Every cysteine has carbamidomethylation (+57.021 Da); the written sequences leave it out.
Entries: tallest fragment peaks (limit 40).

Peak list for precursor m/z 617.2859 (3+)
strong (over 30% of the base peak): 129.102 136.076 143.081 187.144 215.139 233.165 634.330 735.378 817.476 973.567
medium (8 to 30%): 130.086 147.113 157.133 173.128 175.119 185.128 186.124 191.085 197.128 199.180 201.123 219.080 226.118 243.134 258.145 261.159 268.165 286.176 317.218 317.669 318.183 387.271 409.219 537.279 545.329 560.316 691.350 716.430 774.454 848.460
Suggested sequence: SMDDYLNYITPQFSR
Confidence: secure, 99%
Competing matches: none found
Mods: none | Calculated monoisotopic mass: 1848.8352 Da | Precursor error: +0.3 ppm | Explained intensity: 30% | Bond coverage: 7 of 14 | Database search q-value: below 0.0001 | From protein: Probable phosphoribulokinase (cfxP, B6EPM5) | Precursor neutral mass: 1848.836 Da | Residues whose order the peaks leave open: S1-M2, D3-Y8, F13-S14
Annotated peaks:
imm(Y): 136.076
y1: 175.119
a2: 191.085
b2: 219.080
y5^2: 317.669
y3: 409.219
y4: 537.279
y5: 634.330
y6: 735.378
y7: 848.460

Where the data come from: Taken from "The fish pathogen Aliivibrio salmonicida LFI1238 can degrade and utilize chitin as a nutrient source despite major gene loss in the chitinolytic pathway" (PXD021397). The biological material was derived from Aliivibrio salmonicida LFI1238. Conditions of this sample: strain: LFI1238; medium: minimal medium with 1% beta-chitin as sole carbon source; time: mid-exponential phase. The protease here was trypsin. Spectra were acquired by HCD fragmentation; the instrument was Q Exactive.